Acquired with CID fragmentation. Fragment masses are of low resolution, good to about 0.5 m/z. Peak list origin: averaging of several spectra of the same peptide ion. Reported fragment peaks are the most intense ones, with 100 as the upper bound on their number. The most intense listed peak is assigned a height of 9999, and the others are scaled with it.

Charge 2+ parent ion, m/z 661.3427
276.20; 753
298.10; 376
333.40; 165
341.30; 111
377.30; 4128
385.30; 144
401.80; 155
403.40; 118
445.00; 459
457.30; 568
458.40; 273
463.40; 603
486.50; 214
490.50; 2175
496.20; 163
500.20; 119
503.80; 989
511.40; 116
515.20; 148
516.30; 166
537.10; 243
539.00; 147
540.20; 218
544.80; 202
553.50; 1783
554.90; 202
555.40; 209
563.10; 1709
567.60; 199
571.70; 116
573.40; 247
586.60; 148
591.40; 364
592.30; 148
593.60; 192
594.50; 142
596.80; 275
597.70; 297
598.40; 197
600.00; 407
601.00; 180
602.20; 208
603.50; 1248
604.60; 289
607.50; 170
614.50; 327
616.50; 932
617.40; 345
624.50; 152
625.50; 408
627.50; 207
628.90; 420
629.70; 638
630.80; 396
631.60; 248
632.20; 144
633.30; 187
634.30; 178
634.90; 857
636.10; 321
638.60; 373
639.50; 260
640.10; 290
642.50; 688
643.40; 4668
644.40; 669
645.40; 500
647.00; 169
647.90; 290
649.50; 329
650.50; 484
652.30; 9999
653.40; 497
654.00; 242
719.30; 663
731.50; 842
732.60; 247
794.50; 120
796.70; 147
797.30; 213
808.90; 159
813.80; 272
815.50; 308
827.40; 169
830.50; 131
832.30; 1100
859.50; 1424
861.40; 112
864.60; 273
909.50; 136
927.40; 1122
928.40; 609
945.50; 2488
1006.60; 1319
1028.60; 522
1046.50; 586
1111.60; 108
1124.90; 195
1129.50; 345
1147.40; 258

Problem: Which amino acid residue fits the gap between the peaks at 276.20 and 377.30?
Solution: The two peaks differ by 101.10; this matches threonine (T), residue mass 101.05.

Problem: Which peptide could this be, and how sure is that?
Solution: {"DTVM[+15.9949]QQLLTTR": "firm"}

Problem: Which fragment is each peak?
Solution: p-H2O(2+) 652.30; y3 377.30; b8 945.50; y4 490.50; y9(2+) 553.50; y7 859.50; y8 1006.60; y5 603.50; b8-H2O 927.40; b7 832.30; y8(2+) 503.80; y6 731.50; y2 276.20; b6 719.30; b9 1046.50; b9-H2O 1028.60; b3-H2O 298.10; b5 591.40; b10-H2O 1129.50; b7-NH3 815.50; y5+i 604.60; y6+i 732.60; b5+i 592.30

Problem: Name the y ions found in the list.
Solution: y2, y3, y4, y5, y6, y7, y8 and y9.

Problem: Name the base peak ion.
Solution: Peak m/z 652.30 -> p-H2O(2+): the whole peptide after loss of water.

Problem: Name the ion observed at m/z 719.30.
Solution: m/z 719.30 is due to b6, that is, the first 6 residues (DTVMQQ), charge 1+.

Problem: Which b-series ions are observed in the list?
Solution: b5, b6, b7, b8 and b9.